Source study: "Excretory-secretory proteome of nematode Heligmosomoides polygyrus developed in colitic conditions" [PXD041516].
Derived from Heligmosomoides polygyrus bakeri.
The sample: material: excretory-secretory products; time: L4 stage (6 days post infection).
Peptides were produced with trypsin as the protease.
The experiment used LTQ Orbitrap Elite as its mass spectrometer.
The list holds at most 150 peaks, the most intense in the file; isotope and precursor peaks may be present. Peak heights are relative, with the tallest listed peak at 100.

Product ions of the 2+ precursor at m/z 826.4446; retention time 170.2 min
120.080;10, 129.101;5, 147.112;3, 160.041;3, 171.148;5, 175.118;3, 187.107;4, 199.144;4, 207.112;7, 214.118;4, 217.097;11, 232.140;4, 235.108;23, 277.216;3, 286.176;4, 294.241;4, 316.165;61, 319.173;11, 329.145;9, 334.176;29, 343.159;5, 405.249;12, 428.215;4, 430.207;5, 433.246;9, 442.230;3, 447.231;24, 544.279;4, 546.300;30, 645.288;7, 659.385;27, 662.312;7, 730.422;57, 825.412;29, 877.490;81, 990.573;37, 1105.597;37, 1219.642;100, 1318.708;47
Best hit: FSVVNDLFALVQSGR
Assignment confidence: 99%
PTMs: none
Calculated mass: 1650.8730 Da
Mass error: +1.0 ppm
Intensity explained: 93%
Bond coverage: 13 of 14
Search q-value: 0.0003
Source protein: Puromycin-sensitive aminopeptidase (HPBE_LOCUS21471, A0A183GG91)
Organism: Heligmosomoides polygyrus
Neutral mass: 1650.875 Da
Assignments: [(120.080, "imm. F"), (171.148, "int. VV-CO"), (175.118, "y1"), (187.107, "int. SV"), (199.144, "int. VV"), (207.112, "a2"), (214.118, "int. VN"), (217.097, "b2-H2O"), (232.140, "y2"), (235.108, "b2"), (286.176, "int. SVV"), (316.165, "b3-H2O"), (319.173, "y3"), (329.145, "int. VND"), (334.176, "b3"), (343.159, "int. NDL"), (405.249, "a4"), (428.215, "int. VVND"), (430.207, "y4-NH3"), (433.246, "b4"), (442.230, "int. VNDL"), (447.231, "y4"), (546.300, "y5"), (645.288, "b6-NH3"), (659.385, "y6"), (662.312, "b6"), (730.422, "y7"), (877.490, "y8"), (990.573, "y9"), (1105.597, "y10"), (1219.642, "y11"), (1318.708, "y12")]